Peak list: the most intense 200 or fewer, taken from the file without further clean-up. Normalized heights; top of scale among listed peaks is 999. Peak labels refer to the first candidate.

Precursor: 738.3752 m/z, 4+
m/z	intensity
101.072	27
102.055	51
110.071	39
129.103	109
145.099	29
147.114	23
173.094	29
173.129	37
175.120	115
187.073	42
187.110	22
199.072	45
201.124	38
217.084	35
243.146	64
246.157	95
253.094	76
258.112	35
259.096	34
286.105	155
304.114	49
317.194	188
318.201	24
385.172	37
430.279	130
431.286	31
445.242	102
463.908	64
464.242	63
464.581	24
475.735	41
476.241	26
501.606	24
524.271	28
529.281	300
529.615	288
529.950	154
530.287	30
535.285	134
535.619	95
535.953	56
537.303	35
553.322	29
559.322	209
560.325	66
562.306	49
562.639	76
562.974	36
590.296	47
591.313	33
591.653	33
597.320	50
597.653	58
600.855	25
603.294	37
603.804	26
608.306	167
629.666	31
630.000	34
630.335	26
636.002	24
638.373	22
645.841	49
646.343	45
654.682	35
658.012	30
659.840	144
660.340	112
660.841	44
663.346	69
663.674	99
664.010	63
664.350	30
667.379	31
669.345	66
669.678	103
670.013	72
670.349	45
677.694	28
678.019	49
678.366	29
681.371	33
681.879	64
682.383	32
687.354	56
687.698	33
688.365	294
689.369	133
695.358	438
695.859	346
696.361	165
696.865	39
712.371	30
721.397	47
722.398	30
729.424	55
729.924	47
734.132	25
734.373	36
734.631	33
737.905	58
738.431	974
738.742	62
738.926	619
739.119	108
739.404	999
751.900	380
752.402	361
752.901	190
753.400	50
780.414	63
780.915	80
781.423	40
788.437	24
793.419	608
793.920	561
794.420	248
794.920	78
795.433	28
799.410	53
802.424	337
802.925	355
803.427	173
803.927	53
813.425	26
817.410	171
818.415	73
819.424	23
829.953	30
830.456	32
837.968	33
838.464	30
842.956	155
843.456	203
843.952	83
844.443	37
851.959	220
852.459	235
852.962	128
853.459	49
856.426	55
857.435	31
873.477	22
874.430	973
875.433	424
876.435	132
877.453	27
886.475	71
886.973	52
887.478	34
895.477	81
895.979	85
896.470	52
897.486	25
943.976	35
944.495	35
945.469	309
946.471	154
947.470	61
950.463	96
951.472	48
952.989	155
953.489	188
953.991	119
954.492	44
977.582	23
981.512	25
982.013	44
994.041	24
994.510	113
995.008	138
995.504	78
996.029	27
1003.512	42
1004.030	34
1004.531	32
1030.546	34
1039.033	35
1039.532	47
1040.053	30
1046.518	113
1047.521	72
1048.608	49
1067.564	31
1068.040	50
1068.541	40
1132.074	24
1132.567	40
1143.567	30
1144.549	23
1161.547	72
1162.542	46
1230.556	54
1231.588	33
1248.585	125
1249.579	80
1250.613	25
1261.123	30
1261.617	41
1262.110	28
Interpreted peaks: 175.12 -> y1 +R | 246.16 -> y2 +A | 317.19 -> y3 +A | 430.28 -> y4 +I | 559.32 -> y5 +E | 688.37 -> y6 +E | 817.41 -> y7 +E | 874.43 -> y8 +G | 945.47 -> y9 +A | 1046.52 -> y10 +T | 1161.55 -> y11 +D | 1248.59 -> y12 +S | 253.09 -> b2 +HD | 950.46 -> b7 | 475.74 -> b7^2 | 603.29 -> b10^2 +PTG | 659.84 -> b11^2 +I | 695.36 -> b12^2 +A | 463.91 -> b12^3 | 751.90 -> b13^2 +I | 501.61 -> b13^3 | 802.42 -> b14^2 +T | 535.29 -> b14^3 | 851.96 -> b15^2 +V | 895.48 -> b16^2 +S | 597.32 -> b16^3 | 952.99 -> b17^2 +D | 1003.51 -> b18^2 +T | 669.35 -> b18^3 | 1039.03 -> b19^2 +A | 1132.07 -> b21^2 +GE | 856.43 -> y8-H2O | 1230.56 -> y12-H2O | 793.42 -> b14-H2O^2 | 842.96 -> b15-H2O^2 | 886.48 -> b16-H2O^2 | 943.98 -> b17-H2O^2 | 994.51 -> b18-H2O^2 | 145.10 -> internal TA-CO | 173.09 -> internal TA | 173.13 -> internal TV-CO | 187.07 -> internal GE | 187.11 -> internal VS | 199.07 -> internal DT-H2O | 201.12 -> internal TV | 217.08 -> internal DT | 258.11 -> internal AGE | 259.10 -> internal EE | 286.11 -> internal SDT-H2O | 304.11 -> internal SDT | 102.06 -> immonium E | 110.07 -> immonium H | 431.29 -> y4+i | 464.24 -> b12^3+i | 476.24 -> b7^2+i | 535.62 -> b14^3+i | 535.95 -> b14^3+2i | 560.33 -> y5+i | 597.65 -> b16^3+i | 660.34 -> b11^2+i | 660.84 -> b11^2+2i | 669.68 -> b18^3+i | 670.01 -> b18^3+2i | 670.35 -> b18^3+3i | 689.37 -> y6+i | 695.86 -> b12^2+i | 696.36 -> b12^2+2i | 696.87 -> b12^2+3i | 752.40 -> b13^2+i | 752.90 -> b13^2+2i | 753.40 -> b13^2+3i | 793.92 -> b14-H2O^2+i | 794.42 -> b14-H2O^2+2i | 794.92 -> b14-H2O^2+3i | 802.93 -> b14^2+i | 803.43 -> b14^2+2i | 803.93 -> b14^2+3i | 818.42 -> y7+i | 819.42 -> y7+2i | 843.46 -> b15-H2O^2+i | 843.95 -> b15-H2O^2+2i | 852.46 -> b15^2+i | 852.96 -> b15^2+2i | 853.46 -> b15^2+3i | 857.44 -> y8-H2O+i | 875.43 -> y8+i | 876.44 -> y8+2i | 886.97 -> b16-H2O^2+i | 887.48 -> b16-H2O^2+2i | 895.98 -> b16^2+i | 946.47 -> y9+i | 947.47 -> y9+2i | 951.47 -> b7+i | 953.49 -> b17^2+i | 953.99 -> b17^2+2i | 954.49 -> b17^2+3i | 995.01 -> b18-H2O^2+i | 995.50 -> b18-H2O^2+2i | 1039.53 -> b19^2+i | 1047.52 -> y10+i | 1132.57 -> b21^2+i | 1162.54 -> y11+i | 1249.58 -> y12+i
Sequence: HDKRFEHPTGIAITVSDTAGEEEIAAR (very high)
Calculated mass: 2949.4581 Da | Bonds covered: 19 of 26 | Protein: CO-methylating acetyl-CoA synthase corrinoid iron-sulfur protein large subunit (SAMN02745219_00979, A0A1M6DNA6) | Stretches of unproven order: H1-D2, K3-H7, P8-G10

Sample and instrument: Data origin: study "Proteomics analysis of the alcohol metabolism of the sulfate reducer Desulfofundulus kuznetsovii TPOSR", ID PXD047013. The sample comes from Desulfofundulus sp. TPOSR. Sample details: strain: TPOSR (DSM 110707); genome: GCF_011393055.1; material: cells; treatment: lactate (20 mM) as electron donor; time: mid-exponential phase. Protein digestion was performed with trypsin. Fragmentation by HCD; spectra measured on Orbitrap Exploris 480.